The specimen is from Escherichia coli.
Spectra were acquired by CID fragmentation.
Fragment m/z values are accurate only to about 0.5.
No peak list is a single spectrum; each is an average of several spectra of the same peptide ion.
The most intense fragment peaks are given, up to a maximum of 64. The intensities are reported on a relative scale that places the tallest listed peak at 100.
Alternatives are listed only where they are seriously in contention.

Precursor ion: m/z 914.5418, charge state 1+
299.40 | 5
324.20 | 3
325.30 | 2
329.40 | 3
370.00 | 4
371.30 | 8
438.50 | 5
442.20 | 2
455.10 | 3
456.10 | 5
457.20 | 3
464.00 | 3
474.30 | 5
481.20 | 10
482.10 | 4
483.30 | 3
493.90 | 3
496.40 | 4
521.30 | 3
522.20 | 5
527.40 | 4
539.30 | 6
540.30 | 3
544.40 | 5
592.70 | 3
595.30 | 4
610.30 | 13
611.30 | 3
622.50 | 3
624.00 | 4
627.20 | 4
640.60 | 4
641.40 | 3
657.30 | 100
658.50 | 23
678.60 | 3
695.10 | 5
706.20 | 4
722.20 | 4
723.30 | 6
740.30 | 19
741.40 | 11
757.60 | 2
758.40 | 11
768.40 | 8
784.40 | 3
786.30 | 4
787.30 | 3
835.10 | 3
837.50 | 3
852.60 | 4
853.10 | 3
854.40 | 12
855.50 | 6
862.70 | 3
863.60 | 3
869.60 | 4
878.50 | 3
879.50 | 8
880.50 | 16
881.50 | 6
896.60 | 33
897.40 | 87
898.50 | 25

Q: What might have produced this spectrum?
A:
- KELANAIR, very strong

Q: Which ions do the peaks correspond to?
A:
  657.30 y6
  740.30 b7
  741.40 b7 isotope
  768.40 y7-H2O
  896.60 precursor-H2O
  897.40 precursor-NH3

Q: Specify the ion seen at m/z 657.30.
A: m/z 657.30: y6, the last 6 residues (LANAIR), charge 1+.

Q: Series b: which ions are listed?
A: b7.

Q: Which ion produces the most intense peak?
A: For m/z 657.30, the assignment is y6: the last 6 residues (LANAIR), charge 1+.